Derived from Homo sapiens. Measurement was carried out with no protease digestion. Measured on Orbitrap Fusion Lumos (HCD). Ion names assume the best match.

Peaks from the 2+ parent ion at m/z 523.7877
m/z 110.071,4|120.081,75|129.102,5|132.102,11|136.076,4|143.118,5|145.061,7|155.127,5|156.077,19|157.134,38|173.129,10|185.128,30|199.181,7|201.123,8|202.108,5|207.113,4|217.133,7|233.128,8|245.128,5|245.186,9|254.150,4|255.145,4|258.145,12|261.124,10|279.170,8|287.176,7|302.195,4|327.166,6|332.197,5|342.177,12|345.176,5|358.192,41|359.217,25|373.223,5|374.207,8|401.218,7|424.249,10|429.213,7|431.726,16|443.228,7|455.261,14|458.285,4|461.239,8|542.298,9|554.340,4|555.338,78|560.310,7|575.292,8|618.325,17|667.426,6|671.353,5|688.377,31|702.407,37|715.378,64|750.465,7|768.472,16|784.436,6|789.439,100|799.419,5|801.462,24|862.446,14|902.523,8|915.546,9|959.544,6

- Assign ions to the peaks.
  immonium H (110.071); immonium F (120.081); immonium Y (136.076); y1 (156.077); a2 (157.134); b2 (185.128); y2 (255.145); b3 (332.197); y3 (342.177); y6++ (358.192); internal-PYL (374.207); y7++ (431.726); y4 (455.261); internal-PYLS (461.239); internal-PYLSV (560.310); y5 (618.325); y6 (715.378); y7 (862.446)

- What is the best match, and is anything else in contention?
  1) ALFPYLSVH | high

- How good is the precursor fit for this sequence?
  Calculated m/z: 523.7871; error: +1.1 ppm.

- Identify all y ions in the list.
  y1, y2, y3, y4, y5, y6 and y7.

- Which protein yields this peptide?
  7-alpha-hydroxycholest-4-en-3-one 12-alpha-hydroxylase (CYP8B1, Q9UNU6), residues 383 to 391.

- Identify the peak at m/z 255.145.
  Assignment for m/z 255.145: y2, i.e. the last 2 residues (VH), charge 1+.